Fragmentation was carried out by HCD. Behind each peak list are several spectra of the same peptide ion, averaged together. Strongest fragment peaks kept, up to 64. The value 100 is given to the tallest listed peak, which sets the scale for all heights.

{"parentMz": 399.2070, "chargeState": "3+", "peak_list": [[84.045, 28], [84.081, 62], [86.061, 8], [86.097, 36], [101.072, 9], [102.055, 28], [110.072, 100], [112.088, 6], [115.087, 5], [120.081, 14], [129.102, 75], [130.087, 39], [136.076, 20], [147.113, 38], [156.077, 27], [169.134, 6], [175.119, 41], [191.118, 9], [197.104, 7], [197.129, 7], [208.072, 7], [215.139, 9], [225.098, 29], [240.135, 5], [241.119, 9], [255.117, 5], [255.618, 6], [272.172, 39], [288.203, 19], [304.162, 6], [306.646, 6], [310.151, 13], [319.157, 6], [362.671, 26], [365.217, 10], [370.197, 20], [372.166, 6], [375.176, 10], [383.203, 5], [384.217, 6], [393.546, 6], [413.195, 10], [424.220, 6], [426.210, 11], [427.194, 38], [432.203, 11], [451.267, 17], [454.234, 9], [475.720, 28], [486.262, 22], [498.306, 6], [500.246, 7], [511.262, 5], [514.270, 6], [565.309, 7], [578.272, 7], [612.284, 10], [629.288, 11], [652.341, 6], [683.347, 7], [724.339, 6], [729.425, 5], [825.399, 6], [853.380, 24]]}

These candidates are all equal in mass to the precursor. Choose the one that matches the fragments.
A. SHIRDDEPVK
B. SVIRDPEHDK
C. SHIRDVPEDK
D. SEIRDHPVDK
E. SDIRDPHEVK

Answer A: SHIRDDEPVK. b and y ions that find a matching peak: 8 for A, 1 for B, 3 for C, 2 for D and 4 for E.

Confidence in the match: 99%
Peak labels:
84.045 imm E-H2O
84.081 imm K-NH3
86.097 imm L/I
102.055 imm E
110.072 imm H
112.088 imm R-NH3
129.102 y1-H2O
130.087 y1-NH3
147.113 y1
197.104 a2
225.098 b2
362.671 b6^2+
370.197 y9^3+
427.194 b7^2+
475.720 b8^2+
486.262 y8^2+
500.246 int. IRDD
724.339 b6
853.380 b7